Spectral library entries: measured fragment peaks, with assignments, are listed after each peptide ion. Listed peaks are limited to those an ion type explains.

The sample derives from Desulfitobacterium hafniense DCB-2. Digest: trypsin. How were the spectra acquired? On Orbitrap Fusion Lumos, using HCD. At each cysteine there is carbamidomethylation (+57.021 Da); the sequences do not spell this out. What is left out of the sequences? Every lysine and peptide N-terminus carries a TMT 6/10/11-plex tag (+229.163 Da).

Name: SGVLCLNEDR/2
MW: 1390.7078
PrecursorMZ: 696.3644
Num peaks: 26
133.044 6 Imm-C(cam)
158.093 5 y1-NH3
175.120 34 y1
230.171 100 whole tag
273.120 5 y2-NH3
289.209 4 a1
290.147 15 y2
317.204 5 b1
374.226 9 b2
419.190 2 y3
445.299 13 a3
473.295 23 b3
516.207 5 y4-NH3
533.234 3 y4
558.383 2 a4
586.379 20 b4
646.318 3 y5
718.415 9 a5
746.413 22 b5
789.322 2 y6-NH3
806.349 6 y6
919.433 8 y7
973.538 6 b7
1018.500 3 y8
1075.524 9 y9
1102.580 3 b8
Conf.: very high, 99%